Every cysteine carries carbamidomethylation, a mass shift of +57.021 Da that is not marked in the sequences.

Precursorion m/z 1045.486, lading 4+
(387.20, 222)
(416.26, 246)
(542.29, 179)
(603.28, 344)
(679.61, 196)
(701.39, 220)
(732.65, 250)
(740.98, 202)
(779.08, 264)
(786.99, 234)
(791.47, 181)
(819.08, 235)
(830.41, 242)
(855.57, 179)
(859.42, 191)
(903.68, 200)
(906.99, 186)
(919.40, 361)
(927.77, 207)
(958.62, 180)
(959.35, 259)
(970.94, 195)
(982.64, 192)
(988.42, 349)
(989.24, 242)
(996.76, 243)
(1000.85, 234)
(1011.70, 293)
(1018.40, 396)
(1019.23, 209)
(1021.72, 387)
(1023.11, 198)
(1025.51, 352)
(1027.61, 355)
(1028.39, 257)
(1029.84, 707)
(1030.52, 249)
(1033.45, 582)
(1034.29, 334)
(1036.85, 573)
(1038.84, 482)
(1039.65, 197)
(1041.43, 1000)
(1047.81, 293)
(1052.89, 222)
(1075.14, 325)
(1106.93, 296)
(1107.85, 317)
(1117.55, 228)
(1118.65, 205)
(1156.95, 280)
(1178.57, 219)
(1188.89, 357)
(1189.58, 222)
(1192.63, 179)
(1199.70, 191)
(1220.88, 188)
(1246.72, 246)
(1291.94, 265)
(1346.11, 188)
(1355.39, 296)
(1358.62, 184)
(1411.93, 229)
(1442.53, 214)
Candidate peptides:
  RDDSNESDVVESLDEIYHTGTFAQIHEM(ox)QDLGDKLR 90%
Mods: oxidation on M28 | Theoretical neutral mass: 4177.9135 Da | Intensity explained: 28% | Backbone bonds with an ion: 11 of 35 | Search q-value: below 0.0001 | Measured neutral mass: 4177.915 Da
Explained peaks: b(3) at 387.20, y(3) at 416.26, y(11) 2+ at 679.61, y(6) at 701.39, b(8) at 919.40, b(9) at 1018.40, b(9) M+1 at 1019.23, y(26) 3+ at 1021.72, y(18) 2+ at 1038.84, b(18) 2+ at 1052.89, y(19) 2+ at 1106.93, b(10) at 1117.55, b(10) M+1 at 1118.65, y(20) 2+ at 1188.89, b(22)-H2O 2+ or b(11) at 1246.72, b(24)-H2O 2+ at 1346.11, b(24) 2+ at 1355.39, b(25) 2+ at 1411.93

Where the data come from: Protease: trypsin. Acquisition was done on Orbitrap Eclipse. Fragment m/z values are accurate only to about 0.5.